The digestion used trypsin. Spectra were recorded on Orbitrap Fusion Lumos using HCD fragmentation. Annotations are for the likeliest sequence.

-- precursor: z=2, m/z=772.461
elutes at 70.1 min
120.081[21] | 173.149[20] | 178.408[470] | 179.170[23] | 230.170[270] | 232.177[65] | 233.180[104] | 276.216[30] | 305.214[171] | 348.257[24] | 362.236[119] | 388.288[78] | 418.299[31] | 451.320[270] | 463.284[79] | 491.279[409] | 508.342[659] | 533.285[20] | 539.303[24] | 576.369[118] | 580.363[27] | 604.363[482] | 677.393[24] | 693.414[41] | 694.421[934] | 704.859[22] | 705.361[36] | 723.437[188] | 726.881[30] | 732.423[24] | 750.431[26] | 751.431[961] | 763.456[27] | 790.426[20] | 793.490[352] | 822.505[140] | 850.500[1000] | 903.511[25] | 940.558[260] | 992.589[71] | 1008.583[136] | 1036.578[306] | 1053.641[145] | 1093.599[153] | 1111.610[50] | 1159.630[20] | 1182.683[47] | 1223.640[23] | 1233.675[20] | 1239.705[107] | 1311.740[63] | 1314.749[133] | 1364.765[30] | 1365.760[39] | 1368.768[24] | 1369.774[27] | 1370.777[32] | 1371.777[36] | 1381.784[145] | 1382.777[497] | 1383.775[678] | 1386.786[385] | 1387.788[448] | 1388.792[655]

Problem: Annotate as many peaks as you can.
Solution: 451.32 is y1 +K(tmtpro); 508.34 is y2 +G; 694.42 is y3 +W; 793.49 is y4 +V; 940.56 is y5 +F; 1053.64 is y6 +L; 1182.68 is y7 +E; 362.24 is b1 +(tmtpro)-G; 491.28 is b2 +E; 604.36 is b3 +L; 751.43 is b4 +F; 850.50 is b5 +V; 1036.58 is b6 +W; 1093.60 is b7 +G; 677.39 is y3-NH3; 463.28 is a2; 576.37 is a3; 723.44 is a4; 822.51 is a5; 1008.58 is a6; 763.46 is parent-H2O^2; 120.08 is immonium F; 305.21 is tag ion

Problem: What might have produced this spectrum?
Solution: (tmtpro)-GELFVWGK(tmtpro)
Probability: 99%

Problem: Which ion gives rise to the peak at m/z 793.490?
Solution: That's y4 at m/z 793.490, in other words the last 4 residues (VWGK), charge 1+.

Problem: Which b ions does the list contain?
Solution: b1, b2, b3, b4, b5, b6 and b7.

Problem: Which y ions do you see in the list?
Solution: y1, y2, y3, y4, y5, y6 and y7.